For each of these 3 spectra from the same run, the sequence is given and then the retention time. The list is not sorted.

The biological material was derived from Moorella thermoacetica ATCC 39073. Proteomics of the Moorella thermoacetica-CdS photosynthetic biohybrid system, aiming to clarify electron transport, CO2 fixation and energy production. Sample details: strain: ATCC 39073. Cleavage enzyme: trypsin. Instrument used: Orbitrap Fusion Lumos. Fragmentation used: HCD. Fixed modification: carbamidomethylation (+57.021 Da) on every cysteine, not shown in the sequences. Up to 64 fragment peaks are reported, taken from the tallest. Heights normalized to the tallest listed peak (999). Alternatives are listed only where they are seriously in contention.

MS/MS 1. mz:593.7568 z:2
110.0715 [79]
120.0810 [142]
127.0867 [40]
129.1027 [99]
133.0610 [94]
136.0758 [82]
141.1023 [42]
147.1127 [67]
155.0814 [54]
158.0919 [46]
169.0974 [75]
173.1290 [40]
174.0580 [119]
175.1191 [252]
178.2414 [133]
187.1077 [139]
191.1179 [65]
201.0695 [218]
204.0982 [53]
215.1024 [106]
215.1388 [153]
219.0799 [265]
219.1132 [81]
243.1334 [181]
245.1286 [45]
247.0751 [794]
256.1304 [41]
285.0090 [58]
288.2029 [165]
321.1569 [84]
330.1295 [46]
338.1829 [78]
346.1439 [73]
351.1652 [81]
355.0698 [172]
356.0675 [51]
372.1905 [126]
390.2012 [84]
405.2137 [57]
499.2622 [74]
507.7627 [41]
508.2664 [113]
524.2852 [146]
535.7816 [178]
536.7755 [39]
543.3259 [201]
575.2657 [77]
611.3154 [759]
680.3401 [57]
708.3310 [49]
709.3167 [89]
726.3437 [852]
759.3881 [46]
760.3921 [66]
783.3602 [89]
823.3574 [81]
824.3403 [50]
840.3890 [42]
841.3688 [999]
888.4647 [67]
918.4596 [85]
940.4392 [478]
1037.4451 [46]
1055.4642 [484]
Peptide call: MDVDN(+0.98)SSVYR 0.99
Fragment ions: y1 +R (175.1191), y2 +Y (338.1829), y4 +SV (524.2852), y5 +S (611.3154), y6 +N(+0.98) (726.3437), y7 +D (841.3688), y8 +V (940.4392), y9 +D (1055.4642), b2 +MD (247.0751), b3 +V (346.1439), y1-NH3 (158.0919), y2-NH3 (321.1569), y6-H2O (708.3310), y6-NH3 (709.3167), y7-H2O (823.3574), y7-NH3 (824.3403), a2 (219.0799), internal SV-H2O (169.0974), internal SV (187.1077), internal DV (215.1024), internal DVD (330.1295), imm(Y) (136.0758)
RT (min): 35.6

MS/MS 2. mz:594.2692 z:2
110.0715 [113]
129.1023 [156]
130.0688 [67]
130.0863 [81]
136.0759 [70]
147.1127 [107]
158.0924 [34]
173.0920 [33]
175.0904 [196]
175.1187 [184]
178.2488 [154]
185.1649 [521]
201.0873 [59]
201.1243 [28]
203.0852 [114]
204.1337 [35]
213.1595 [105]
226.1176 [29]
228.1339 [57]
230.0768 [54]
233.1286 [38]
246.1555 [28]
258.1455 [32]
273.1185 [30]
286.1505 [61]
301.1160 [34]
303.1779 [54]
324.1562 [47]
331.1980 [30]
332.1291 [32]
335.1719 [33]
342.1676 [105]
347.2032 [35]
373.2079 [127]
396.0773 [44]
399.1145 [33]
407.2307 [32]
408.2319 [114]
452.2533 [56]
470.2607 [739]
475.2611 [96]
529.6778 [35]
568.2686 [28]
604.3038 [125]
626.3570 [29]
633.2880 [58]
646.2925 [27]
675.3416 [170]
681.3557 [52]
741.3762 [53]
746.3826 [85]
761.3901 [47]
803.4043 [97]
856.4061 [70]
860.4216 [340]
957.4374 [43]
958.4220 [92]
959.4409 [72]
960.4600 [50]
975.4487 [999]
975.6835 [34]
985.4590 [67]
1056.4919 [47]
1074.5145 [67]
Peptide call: MAEDN(+0.98)GVPPEK 0.99
Fragment ions: y1 +K (147.1127), y3 +PE (373.2079), y4 +P (470.2607), y6 +GV (626.3570), y7 +N(+0.98) (741.3762), y8 +D (856.4061), y9 +E (985.4590), y10 +A (1056.4919), b2 +MA (203.0852), b3 +E (332.1291), y1-H2O (129.1023), y1-NH3 (130.0863), y2-H2O (258.1455), y4-H2O (452.2533), a2 (175.0904), internal PPE (324.1562)
RT (min): 17.1

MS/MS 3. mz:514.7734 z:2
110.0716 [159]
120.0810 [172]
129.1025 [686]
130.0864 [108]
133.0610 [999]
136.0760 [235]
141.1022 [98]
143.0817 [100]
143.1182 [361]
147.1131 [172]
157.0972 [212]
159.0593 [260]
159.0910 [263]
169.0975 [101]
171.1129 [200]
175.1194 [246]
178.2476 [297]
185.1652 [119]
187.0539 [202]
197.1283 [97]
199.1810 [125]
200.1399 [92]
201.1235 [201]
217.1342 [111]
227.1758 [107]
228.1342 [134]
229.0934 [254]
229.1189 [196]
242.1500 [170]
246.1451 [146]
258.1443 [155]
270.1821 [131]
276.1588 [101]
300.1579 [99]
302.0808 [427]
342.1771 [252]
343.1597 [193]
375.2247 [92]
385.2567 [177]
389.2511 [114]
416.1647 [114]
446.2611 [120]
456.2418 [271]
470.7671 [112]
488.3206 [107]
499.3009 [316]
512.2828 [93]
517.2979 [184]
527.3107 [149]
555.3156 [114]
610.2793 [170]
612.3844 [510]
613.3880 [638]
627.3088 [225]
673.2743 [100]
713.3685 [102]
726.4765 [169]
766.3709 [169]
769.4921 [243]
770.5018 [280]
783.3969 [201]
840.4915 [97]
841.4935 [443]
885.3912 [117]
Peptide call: GVLDAVNNIN 0.99
Fragment ions: y1 +N (133.0610), y2 +I (246.1451), b2 +GV (157.0972), b3 +L (270.1821), b5 +DA (456.2418), b6 +V (555.3156), b8 +NN (783.3969), y2-H2O (228.1342), y2-NH3 (229.1189), y3-H2O (342.1771), y3-NH3 (343.1597), y6-NH3 (627.3088), b8-NH3 (766.3709), a2 (129.1025), internal LDA (300.1579)
RT (min): 71.4